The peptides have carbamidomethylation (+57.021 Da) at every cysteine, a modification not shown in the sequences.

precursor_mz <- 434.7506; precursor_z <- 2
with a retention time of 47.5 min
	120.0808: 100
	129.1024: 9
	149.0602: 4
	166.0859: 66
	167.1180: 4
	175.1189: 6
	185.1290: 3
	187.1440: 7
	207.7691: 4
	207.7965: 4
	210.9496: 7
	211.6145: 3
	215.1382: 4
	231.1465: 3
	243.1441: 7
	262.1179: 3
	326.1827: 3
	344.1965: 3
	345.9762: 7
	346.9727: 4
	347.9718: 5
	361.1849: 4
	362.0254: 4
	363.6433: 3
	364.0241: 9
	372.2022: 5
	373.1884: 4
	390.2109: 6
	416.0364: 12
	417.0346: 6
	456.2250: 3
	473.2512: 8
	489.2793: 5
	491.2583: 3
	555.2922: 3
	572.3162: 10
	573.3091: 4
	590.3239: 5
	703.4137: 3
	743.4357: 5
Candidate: KNFVTLF
Conf.: highly likely
PTMs: none
Formula: C43H65N9O10
Theoretical neutral mass: 867.4854 Da
Precursor error: +1.4 ppm
Share of listed intensity explained: 65%
Bond coverage: 5 of 6
Neutral mass: 867.487 Da
Order taken from the database: K1-N2
Explained peaks: 120.08 [imm F], 166.09 [y1], 572.32 [b5-H2O], 187.14 [int(TL-CO)], 243.14 [b2], 390.21 [b3], 590.32 [b5], 489.28 [b4], 372.20 [b3-H2O], 361.18 [int(NFV)], 215.14 [int(TL)], 373.19 [b3-NH3], 573.31 [b5-NH3], 703.41 [b6], 262.12 [int(NF)]

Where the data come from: Enzymatic digestion was performed using trypsin. Mass spectrometer Q Exactive, fragmentation HCD.